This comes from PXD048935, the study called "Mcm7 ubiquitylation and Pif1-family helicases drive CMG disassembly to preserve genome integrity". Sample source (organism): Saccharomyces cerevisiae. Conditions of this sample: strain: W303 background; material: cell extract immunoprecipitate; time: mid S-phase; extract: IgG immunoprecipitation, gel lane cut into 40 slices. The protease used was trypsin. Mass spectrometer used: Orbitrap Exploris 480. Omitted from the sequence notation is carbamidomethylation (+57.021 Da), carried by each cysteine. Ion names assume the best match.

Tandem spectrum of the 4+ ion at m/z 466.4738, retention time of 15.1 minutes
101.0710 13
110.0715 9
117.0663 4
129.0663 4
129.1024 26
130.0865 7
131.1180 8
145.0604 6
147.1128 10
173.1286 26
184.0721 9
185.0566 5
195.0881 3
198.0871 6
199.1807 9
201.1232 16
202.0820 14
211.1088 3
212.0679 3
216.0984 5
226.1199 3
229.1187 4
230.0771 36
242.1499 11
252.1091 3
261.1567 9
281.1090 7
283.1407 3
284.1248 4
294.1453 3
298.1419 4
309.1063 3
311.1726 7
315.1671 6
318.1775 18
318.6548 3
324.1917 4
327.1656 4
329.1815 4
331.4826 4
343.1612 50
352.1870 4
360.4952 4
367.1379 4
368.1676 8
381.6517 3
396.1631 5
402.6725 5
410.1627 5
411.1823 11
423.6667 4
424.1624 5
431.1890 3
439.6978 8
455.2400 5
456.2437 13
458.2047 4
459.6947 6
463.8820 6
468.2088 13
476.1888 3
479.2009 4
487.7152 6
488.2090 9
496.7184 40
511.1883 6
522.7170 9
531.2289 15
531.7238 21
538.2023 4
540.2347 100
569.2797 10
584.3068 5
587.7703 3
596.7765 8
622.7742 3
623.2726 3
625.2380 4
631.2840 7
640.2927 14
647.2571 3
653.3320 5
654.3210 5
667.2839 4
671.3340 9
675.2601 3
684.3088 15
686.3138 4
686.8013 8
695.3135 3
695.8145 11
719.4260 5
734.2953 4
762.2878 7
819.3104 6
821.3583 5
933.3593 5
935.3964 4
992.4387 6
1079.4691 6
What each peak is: 147.1128 is y1; 261.1567 is y2; 318.1775 is y3; 455.2400 is y4; 569.2797 is y5; 684.3088 is y6; 821.3583 is y7; 411.1823 is y7++; 439.6978 is y8++; 935.3964 is y9; 468.2088 is y9++; 992.4387 is y10; 496.7184 is y10++; 331.4826 is y10+++; 1079.4691 is y11; 540.2347 is y11++; 360.4952 is y11+++; 596.7765 is y12++; 640.2927 is y13++; 230.0771 is b2; 343.1612 is b3; 456.2437 is b4; 584.3068 is b5; 671.3340 is b6; 129.1024 is y1-H2O; 130.0865 is y1-NH3; 667.2839 is y6-NH3; 402.6725 is y7-NH3++; 431.1890 is y8-NH3++; 459.6947 is y9-NH3++; 487.7152 is y10-H2O++; 488.2090 is y10-NH3++; 531.2289 is y11-H2O++; 531.7238 is y11-NH3++; 587.7703 is y12-H2O++; 631.2840 is y13-H2O++; 695.3135 is y14-H2O++; 212.0679 is b2-H2O; 653.3320 is b6-H2O; 654.3210 is b6-NH3; 695.8145 is b14-H2O++; 202.0820 is a2; 315.1671 is a3; 117.0663 is SG-CO internal; 145.0604 is SG internal; 173.1286 is SL-CO internal; 195.0881 is GH internal; 198.0871 is QS-H2O internal; 201.1232 is SL internal; 216.0984 is QS internal; 229.1187 is DI internal; 242.1499 is LQ internal; 252.1091 is NH internal; 311.1726 is LQS-H2O internal; 329.1815 is LQS internal; 367.1379 is HDN internal; 101.0710 is Imm-Q; 110.0715 is Imm-H
Hits:
- NDILQSLSGGGHDNHGNK, near certain
Formula: C75H119N27O29
Error: -0.3 ppm
Explained intensity: 78%
Bond coverage: 16 of 17
Organism: Saccharomyces cerevisiae
Measured neutral mass: 1861.866 Da